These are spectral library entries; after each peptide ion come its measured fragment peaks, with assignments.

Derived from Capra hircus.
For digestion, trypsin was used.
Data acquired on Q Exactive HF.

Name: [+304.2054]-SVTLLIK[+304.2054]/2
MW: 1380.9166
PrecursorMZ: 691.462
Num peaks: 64
110.07 6
129.10 6
139.09 15
141.09 26
141.10 12
143.11 14
145.10 30
147.11 47
149.12 13
157.10 7
159.10 19
163.11 22
165.12 8
188.11 6
190.15 7
201.18 100
203.18 84
205.19 33
215.14 11
219.19 55
221.19 42
223.20 15
227.42 7
233.13 8
288.15 9
296.20 8
305.21 22 intact tag
328.22 8 int. TLL
344.22 9
346.22 8
362.23 12
364.25 7 a1
372.17 5
374.18 7
374.23 53
383.23 12
392.24 75 b1
401.24 10
445.31 8
451.31 88 y1
463.31 23 a2
473.30 22 b2-H2O
491.31 43 b2
548.33 16
564.40 44 y2
574.35 54 b3-H2O
592.36 76 b3
659.45 6
661.41 11
677.47 39
687.43 38 b4-H2O
705.44 94 b4
790.55 23
800.54 7
818.52 95 b5
819.55 7
891.61 15 y5
931.61 27 b6
990.69 10 y6
1059.73 6
1077.72 45
1217.85 7
1221.85 8
1235.86 7
Estimated probability: 0.95

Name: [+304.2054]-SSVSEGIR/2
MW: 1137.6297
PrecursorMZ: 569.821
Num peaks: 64
102.06 6 imm(E)
110.07 13
112.09 10 imm(R-NH3)
133.04 7
141.09 8
143.12 9
145.10 12
147.11 12
149.12 5
157.10 6
158.09 18 y1-NH3
159.10 10
163.11 11
165.12 6
175.12 61 y1
201.18 28
203.18 24
205.19 14
217.08 4
219.19 8
221.19 7
223.20 6
256.13 4
271.18 5 y2-NH3
274.10 6 int. SEG
276.17 4
305.21 8
328.20 9 y3-NH3
345.22 31 y3
374.23 9
376.25 10
392.24 7 b1
434.25 6
451.31 5
457.24 4 y4-NH3
461.27 7 b2-H2O
474.27 5 y4
479.27 9 b2
505.29 4
560.33 5 b3-H2O
560.81 6 prec-H2O++
561.30 13 y5
578.34 8 b3
647.37 6 b4-H2O
660.37 7 y6
665.36 6
688.36 4
705.35 9
747.40 17 y7
794.42 5 b5
816.42 11
833.40 10
834.42 100
851.44 14 b6
918.44 5
920.44 9
972.50 6
974.50 8
978.51 10
980.52 6
990.50 16
992.52 31
996.52 23
998.53 15
Estimated probability: 0.99

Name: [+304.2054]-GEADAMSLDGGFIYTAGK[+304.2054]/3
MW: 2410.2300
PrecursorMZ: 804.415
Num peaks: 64
104.05 29 imm(M)
136.08 42 imm(Y)
139.09 8
141.09 9
141.10 7
145.10 14
147.11 20
149.12 9
173.06 6 int. DG
173.13 14 int. SL-CO
192.10 8
201.07 6
201.12 13 int. SL
201.18 34
203.18 19
205.19 15
219.19 30
221.19 16
223.20 14
229.12 6 int. LD
230.08 12 int. DGG
233.17 9
237.12 8 int. YT-CO
247.11 9 int. YT-H2O
249.16 8
262.12 7 int. GGF
265.12 8 int. YT
286.14 8 int. LDG
290.15 6
305.21 15 intact tag
316.15 13 int. SLD
362.23 14 b1
374.69 15
412.18 5
430.19 6
440.21 10
451.31 22 y1
463.29 6
474.72 27
483.73 12
491.27 28 b2
508.34 68 y2
517.26 8
531.27 10
562.31 17 b3
579.37 47 y3
677.34 81 b4
680.42 50 y4
720.38 8 a5
748.37 100 b5
843.48 48 y5
851.42 11 a6
879.41 70 b6
938.44 6
948.44 55 b7-H2O
956.57 10 y6
966.45 46 b7
1061.52 9 b8-H2O
1079.53 9 b8
1194.56 16 b9
1251.58 7 b10
1308.60 37 b11
1427.68 9 a12
1455.67 9 b12
Estimated probability: 0.99

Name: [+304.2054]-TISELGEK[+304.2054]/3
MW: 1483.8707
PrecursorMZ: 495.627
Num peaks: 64
102.05 100 imm(E)
129.10 9
130.05 11
130.09 6
139.09 8
141.07 14
141.09 15
141.10 9
143.11 9
145.10 17
147.11 28
149.12 10
153.11 14
159.08 18 int. GE-CO
159.10 8
163.11 8
170.05 7
171.11 6 int. LG
183.11 9
187.07 17 int. GE
189.09 8
197.13 8
199.07 25 int. SE-H2O
201.18 57
203.18 40
205.19 16
215.14 9
217.08 26 int. SE
219.19 45
221.19 33
223.20 13
233.13 5
258.15 10
284.16 10
285.68 6
294.68 12
305.21 25 intact tag
342.16 7
344.16 9
362.22 27
378.26 6 a1
388.24 84
401.19 9
406.26 100 b1
451.31 97 y1
473.33 8
475.31 8
491.35 17 a2
501.33 24 b2-H2O
519.34 62 b2
562.35 10 y2-H2O
570.35 7
578.38 8 a3
580.36 23 y2
588.36 81 b3-H2O
606.37 53 b3
619.37 8 y3-H2O
637.38 92 y3
689.41 11
707.42 30 a4
717.40 35 b4-H2O
735.41 99 b4
750.46 12 y4
905.52 6 b6
Estimated probability: 0.99

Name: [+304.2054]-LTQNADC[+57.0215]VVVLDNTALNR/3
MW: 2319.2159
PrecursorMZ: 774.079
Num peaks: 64
101.07 7 imm(Q)
110.07 8
133.04 44 imm(C(cam))
133.06 9
145.10 10
147.11 13
158.09 12 y1-NH3
171.15 20 int. VV-CO
175.12 39 y1
185.16 13
186.09 11 int. NA
199.14 15 int. VV
201.18 11
203.18 7
216.10 9 int. NT
219.19 12
221.19 7
230.11 7 int. TQ
232.11 11
272.14 19 y2-NH3
276.06 8 int. DC[+57.0215]
289.16 16 y2
305.21 20
313.11 9 int. DNT-H2O
315.20 6
331.13 9 int. DNT
344.16 8 int. TQN
381.23 26
384.15 9
385.22 8 y3-NH3
390.30 10 a1
402.25 13 y3
416.74 41
417.24 11
418.29 100 b1
451.32 7
473.28 18 y4
474.26 9
500.26 8
501.33 19 b2-H2O
519.34 31 b2
530.22 7
574.33 14 y5
629.39 8 b3-H2O
647.40 44 b3
671.35 14 y6-NH3
688.37 66 y6
761.44 44 b4
786.38 11 y7-NH3
803.40 61 y7
832.48 22 b5
833.47 6
899.46 8 y8-NH3
916.48 61 y8
947.51 64 b6
998.53 9 y9-NH3
1015.55 57 y9
1016.54 86
1079.55 16 a7
1107.54 49 b7
1114.62 32 y10
1116.61 7
1178.61 8 a8
1206.61 21 b8
Estimated probability: 0.99